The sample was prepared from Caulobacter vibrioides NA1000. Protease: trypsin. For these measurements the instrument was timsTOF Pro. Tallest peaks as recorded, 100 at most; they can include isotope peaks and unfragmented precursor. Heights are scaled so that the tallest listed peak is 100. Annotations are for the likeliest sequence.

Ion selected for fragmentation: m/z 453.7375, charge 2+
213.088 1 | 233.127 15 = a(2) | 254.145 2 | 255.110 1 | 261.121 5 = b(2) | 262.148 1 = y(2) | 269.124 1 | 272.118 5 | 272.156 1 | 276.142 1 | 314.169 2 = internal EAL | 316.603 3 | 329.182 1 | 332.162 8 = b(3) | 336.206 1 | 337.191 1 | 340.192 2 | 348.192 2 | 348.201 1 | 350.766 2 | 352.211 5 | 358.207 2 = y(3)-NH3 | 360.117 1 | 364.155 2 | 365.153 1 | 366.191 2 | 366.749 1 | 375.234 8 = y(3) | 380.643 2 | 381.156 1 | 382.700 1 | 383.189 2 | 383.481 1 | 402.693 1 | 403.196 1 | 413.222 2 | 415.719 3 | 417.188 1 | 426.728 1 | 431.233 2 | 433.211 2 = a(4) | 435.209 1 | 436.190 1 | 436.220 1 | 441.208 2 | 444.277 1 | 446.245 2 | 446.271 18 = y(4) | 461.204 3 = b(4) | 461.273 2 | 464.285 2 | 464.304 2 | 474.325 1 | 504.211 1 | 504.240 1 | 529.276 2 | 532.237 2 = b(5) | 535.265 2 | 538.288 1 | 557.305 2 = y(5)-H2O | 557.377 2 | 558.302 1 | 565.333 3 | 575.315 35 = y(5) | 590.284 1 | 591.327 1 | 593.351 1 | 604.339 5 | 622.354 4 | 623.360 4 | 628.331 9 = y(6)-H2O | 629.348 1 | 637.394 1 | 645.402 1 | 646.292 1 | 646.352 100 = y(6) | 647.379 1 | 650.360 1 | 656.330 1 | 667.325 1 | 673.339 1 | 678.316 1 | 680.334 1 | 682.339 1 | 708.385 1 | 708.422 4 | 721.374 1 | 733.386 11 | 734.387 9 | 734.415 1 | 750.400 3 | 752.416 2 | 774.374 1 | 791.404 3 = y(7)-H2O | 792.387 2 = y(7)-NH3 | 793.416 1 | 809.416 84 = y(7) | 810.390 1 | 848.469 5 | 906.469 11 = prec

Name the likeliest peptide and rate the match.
{"PYAEALSR": "99%"}

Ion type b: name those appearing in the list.
b2, b3, b4 and b5.

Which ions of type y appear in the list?
y2, y3, y4, y5, y6 and y7.

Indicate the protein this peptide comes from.
N-succinylglutamate 5-semialdehyde dehydrogenase 2 (astD2, Q9A7W2), residues 80 to 87.